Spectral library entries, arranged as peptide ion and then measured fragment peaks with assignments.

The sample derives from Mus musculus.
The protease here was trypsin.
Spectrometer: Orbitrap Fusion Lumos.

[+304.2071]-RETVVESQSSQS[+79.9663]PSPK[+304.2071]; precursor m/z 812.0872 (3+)
(167.081 0.058) "int. PS-H2O"
(185.092 0.048) "int. PS"
(216.098 0.039) "int. SQ"
(230.170 0.164)
(305.214 0.126) "tag ion"
(388.288 0.144)
(451.320 0.245) "y1"
(548.372 1.000) "y2"
(578.384 0.065)
(580.392 0.130)
(582.398 0.073)
(583.398 0.140)
(617.391 0.061) "y3-H2O"
(635.404 0.106) "y3"
(645.388 0.184)
(683.406 0.059)
(709.522 0.091)
(714.446 0.056) "y4-H2O"
(732.457 0.231) "y4"
(737.516 0.257)
(762.479 0.078)
(773.447 0.061) "b4-NH3"
(801.478 0.124) "y5-H3PO4"
(861.546 0.055) "a5"
(872.517 0.051) "b5-NH3"
(889.542 0.099) "b5"
(990.586 0.060) "a6"
(1001.557 0.052) "b6-NH3"
(1005.670 0.039)
(1007.586 0.053)
(1018.584 0.235) "b6"
(1033.663 0.101)
(1105.617 0.149) "b7"
(1122.642 0.067)
(1134.711 0.049)
(1162.706 0.203)
(1205.678 0.202) "a8"
(1215.663 0.068) "b8-H2O"
(1233.672 0.269) "b8"
(1238.681 0.044)
(1263.755 0.141)
(1292.709 0.116) "a9"
(1302.694 0.088) "b9-H2O"
(1320.704 0.185) "b9"
(1364.716 0.060)
(1366.713 0.078)
(1375.787 0.065)
(1379.741 0.122) "a10"
(1389.727 0.162) "b10-H2O"
(1392.797 0.293)
(1407.738 0.146) "b10"
(1424.760 0.061)
(1493.843 0.099)
(1507.797 0.106) "a11"
(1517.783 0.063) "b11-H2O"
(1522.841 0.293)
(1535.793 0.131) "b11"
(1594.835 0.054)
(1604.816 0.316) "b12-H3PO4"
(2146.103 0.043)
(2162.121 0.109)
(2180.142 0.218)
(2319.250 0.052)
(2336.270 0.074)
Probability: 98%

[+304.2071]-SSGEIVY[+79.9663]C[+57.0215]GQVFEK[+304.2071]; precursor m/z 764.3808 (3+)
(120.081 0.070) "imm(F)"
(136.062 0.042)
(152.057 0.083)
(186.087 0.054) "int. GQ"
(216.042 0.185) "imm(Y(ph))"
(218.059 0.056) "int. C[+57.0215]G"
(226.118 0.042)
(230.113 0.067)
(230.170 0.198)
(232.177 0.032)
(235.086 0.068)
(240.098 0.038)
(240.134 0.032)
(261.063 0.083)
(283.140 0.073)
(287.079 0.045)
(305.214 0.155) "tag ion"
(311.171 0.040)
(315.110 0.030) "int. VY[+79.9663]-CO"
(339.166 0.030)
(343.105 0.134) "int. VY[+79.9663]"
(346.118 0.151) "int. C[+57.0215]GQ"
(354.177 0.061)
(376.073 0.046) "int. Y[+79.9663]C[+57.0215]-CO"
(387.041 0.068)
(388.288 0.081)
(392.247 0.047) "b1"
(404.068 0.147) "int. Y[+79.9663]C[+57.0215]"
(418.299 0.032)
(444.062 0.031)
(450.317 0.039)
(451.280 0.037) "a2"
(451.320 0.582) "y1"
(478.116 0.044)
(535.285 0.061)
(536.299 0.043) "b3"
(538.352 0.348)
(548.373 0.045)
(560.766 0.040)
(562.352 0.068) "y2-H2O"
(580.362 0.335) "y2"
(589.147 0.035) "int. Y[+79.9663]C[+57.0215]GQ"
(637.347 0.065) "a4"
(657.425 0.068)
(664.341 0.046)
(665.342 0.708) "b4"
(667.394 0.096)
(675.436 0.302)
(677.378 0.034)
(727.430 0.703) "y3"
(746.436 0.073)
(750.431 0.125) "a5"
(777.424 0.046)
(778.426 1.000) "b5"
(826.499 0.207) "y4"
(849.500 0.042) "a6"
(859.484 0.031) "b6-H2O"
(876.491 0.035)
(877.494 0.716) "b6"
(957.568 0.252)
(1011.577 0.062) "y6"
(1028.605 0.279)
(1120.523 0.260) "b7"
(1337.575 0.043) "b9"
Probability: 99%

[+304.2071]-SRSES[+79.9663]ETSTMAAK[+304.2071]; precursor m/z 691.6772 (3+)
(110.071 0.063)
(112.050 0.045)
(152.056 0.117)
(175.119 0.071)
(230.170 0.151)
(272.172 0.062)
(305.214 0.095) "tag ion"
(323.225 0.041)
(348.257 0.053)
(376.251 0.037)
(382.715 0.061) "b4^2"
(388.288 0.068)
(451.320 0.364) "y1"
(467.749 0.056)
(481.748 0.099) "b6-H3PO4^2"
(522.357 0.244) "y2"
(523.266 0.041)
(548.373 0.069)
(566.782 0.038)
(593.394 0.233) "y3"
(612.313 0.050)
(617.306 0.127)
(626.310 0.102) "b9-H3PO4^2"
(633.860 0.059)
(641.857 0.090)
(645.426 0.086)
(651.865 0.056)
(654.357 0.086)
(657.289 0.055)
(660.348 0.052)
(665.022 0.143)
(724.435 0.072) "y4"
(727.350 0.084) "b11-H3PO4^2"
(742.479 0.071)
(762.867 0.048) "b12-H3PO4^2"
(825.482 0.048) "y5"
(833.444 0.170) "b5-H3PO4"
(835.921 0.041)
(873.442 0.052)
(899.449 0.040)
(907.958 0.096)
(912.515 0.039) "y6"
(1013.560 0.044) "y7"
(1085.579 0.040)
(1127.585 0.227)
(1150.567 0.078) "b8-H3PO4"
(1155.584 0.051)
(1239.695 0.083)
(1283.711 0.231)
(1310.704 0.288)
(1353.746 0.050)
(1381.661 0.120)
(1453.700 0.042) "b11-H3PO4"
(1524.728 0.039) "b12-H3PO4"
(1647.791 0.041)
(1660.787 0.051)
(1662.797 0.085)
(1664.807 0.071)
(1800.903 0.265)
(1817.916 1.000)
(1836.929 0.156)
(1917.896 0.050)
(1956.032 0.130)
(1974.039 0.613)
Probability: 95%